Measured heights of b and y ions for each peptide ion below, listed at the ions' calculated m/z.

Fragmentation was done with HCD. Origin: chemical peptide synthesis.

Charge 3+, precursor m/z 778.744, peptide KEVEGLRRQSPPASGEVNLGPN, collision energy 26
133.061 7 y1
230.114 100 y2
287.135 49 y3
400.219 7 y4
514.262 2 y5
592.331 1 b10(2+)
796.929 1 b15(2+)
839.935 1 y16(2+)
861.450 10 b16(2+)
910.984 14 b17(2+)
924.987 2 y18(2+)
968.006 42 b18(2+)
989.509 1 y19(2+)
1024.548 46 b19(2+)
1039.043 11 y20(2+)
1053.059 100 b20(2+)
1103.564 3 y21(2+)

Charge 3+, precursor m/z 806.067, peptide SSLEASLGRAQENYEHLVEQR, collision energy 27
175.071 10 b2
175.119 8 y1
288.155 9 b3
303.178 41 y2
391.219 29 y6(2+)
417.198 15 b4
432.220 13 y3
455.741 7 y7(2+)
488.235 8 b5
531.289 30 y4
537.272 8 y8(2+)
550.788 1 b11(2+)
575.267 3 b6
594.294 11 y9(2+)
615.310 2 b12(2+)
644.373 31 y5
658.815 4 y10(2+)
672.331 3 b13(2+)
688.351 1 b7
745.373 2 b8
753.863 7 b14(2+)
758.363 4 y12(2+)
781.432 37 y6
818.384 2 b15(2+)
836.414 4 y13(2+)
864.924 46 y14(2+)
886.914 31 b16(2+)
901.474 3 b9
910.474 17 y7
921.466 26 y15(2+)
943.456 17 b17(2+)
964.982 73 y16(2+)
972.511 3 b10
992.990 14 b18(2+)
1000.501 100 y17(2+)
1057.511 28 b19(2+)
1065.022 74 y18(2+)
1073.537 7 y8
1100.569 4 b11
1121.564 19 y19(2+)
1165.080 1 y20(2+)
1187.580 5 y9
1229.612 6 b12
1316.623 2 y10
1343.655 4 b13
1506.718 3 b14
1635.761 10 b15

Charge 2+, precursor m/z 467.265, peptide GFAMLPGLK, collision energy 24
147.113 2 y1
205.097 41 b2
260.197 1 y2
276.134 21 b3
317.218 1 y3
329.701 1 y6(2+)
365.220 5 y7(2+)
407.175 3 b4
414.271 29 y4
438.754 3 y8(2+)
520.259 2 b5
527.355 26 y5
658.396 45 y6
729.433 100 y7
787.417 1 b8

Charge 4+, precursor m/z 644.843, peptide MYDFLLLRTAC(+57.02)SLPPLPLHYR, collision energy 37
175.119 10 y1
238.124 5 y3(2+)
295.111 12 b2
338.182 5 y2
343.193 21 y5(2+)
410.138 20 b3
448.261 10 y7(2+)
475.241 12 y3
496.787 67 y8(2+)
557.206 5 b4
588.325 8 y4
685.378 100 y5
798.462 12 y6
895.515 72 y7
897.496 16 y15(2+)
954.038 4 y16(2+)
992.568 71 y8
1010.580 6 y17(2+)
1224.645 3 b10

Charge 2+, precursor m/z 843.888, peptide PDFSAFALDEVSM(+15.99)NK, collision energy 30
147.113 14 y1
213.087 100 b2
261.156 18 y2
360.155 50 b3
408.191 14 y3
447.187 22 b4
495.223 47 y4
518.225 28 b5
594.292 15 y5
665.293 13 b6
723.334 15 y6
736.330 11 b7
838.361 32 y7
951.445 31 y8
964.441 4 b9
1022.482 40 y9
1093.484 4 b10
1169.551 32 y10
1240.588 14 y11
1327.620 13 y12
1474.688 7 y13
1589.715 4 y14

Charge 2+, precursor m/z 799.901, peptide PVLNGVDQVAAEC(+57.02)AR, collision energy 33
175.119 13 y1
197.128 100 b2
246.156 3 y2
310.213 29 b3
406.187 15 y3
424.255 12 b4
481.277 4 b5
535.229 15 y4
580.345 3 b6
606.266 22 y5
677.304 60 y6
695.372 4 b7
776.372 28 y7
904.431 59 y8
1019.457 89 y9
1118.526 17 y10
1175.547 59 y11
1289.590 49 y12
1402.674 30 y13